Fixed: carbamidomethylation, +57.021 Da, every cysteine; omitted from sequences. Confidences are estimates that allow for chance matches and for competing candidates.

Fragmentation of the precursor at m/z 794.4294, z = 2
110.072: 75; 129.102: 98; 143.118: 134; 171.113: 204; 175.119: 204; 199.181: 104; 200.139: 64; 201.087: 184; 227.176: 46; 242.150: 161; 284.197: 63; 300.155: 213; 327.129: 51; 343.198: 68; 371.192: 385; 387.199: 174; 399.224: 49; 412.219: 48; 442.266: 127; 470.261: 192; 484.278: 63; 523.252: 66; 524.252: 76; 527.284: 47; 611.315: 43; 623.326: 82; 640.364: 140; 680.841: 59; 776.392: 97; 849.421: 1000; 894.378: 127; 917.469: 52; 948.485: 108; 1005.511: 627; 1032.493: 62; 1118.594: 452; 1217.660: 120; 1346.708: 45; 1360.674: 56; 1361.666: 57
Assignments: 175.119 [y(1) +R], 387.199 [y(3) +PD], 524.252 [y(4) +H], 623.326 [y(5) +V], 849.421 [y(7) +PE], 948.485 [y(8) +V], 1005.511 [y(9) +G], 1118.594 [y(10) +L], 1217.660 [y(11) +V], 1346.708 [y(12) +E], 171.113 [b(2) +AV], 242.150 [b(3) +A], 371.192 [b(4) +E], 470.261 [b(5) +V], 640.364 [b(7) +LG], 143.118 [a(2)], 343.198 [a(4)], 442.266 [a(5)], 201.087 [internal AE], 300.155 [internal VAE], 399.224 [internal VAEV], 110.072 [H immonium]
Peptide call: AVAEVLGVPEVHPDR
Certainty: 0.99
Modifications: none
Monoisotopic mass: 1586.8417 Da
Precursor error: +1.6 ppm
Intensity explained: 80%
Backbone bonds with an ion: 11 of 14
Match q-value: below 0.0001
Organism: Myxococcus xanthus
Residues whose order the peaks leave open: A1-V2, P9-E10, P13-D14

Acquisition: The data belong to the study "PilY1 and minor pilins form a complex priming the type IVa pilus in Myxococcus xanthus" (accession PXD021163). The analysed material came from Myxococcus xanthus DK 1622. The sample: strain: DK1622 derivative. Enzymatic digestion was performed using trypsin. Analysis was carried out on Q Exactive.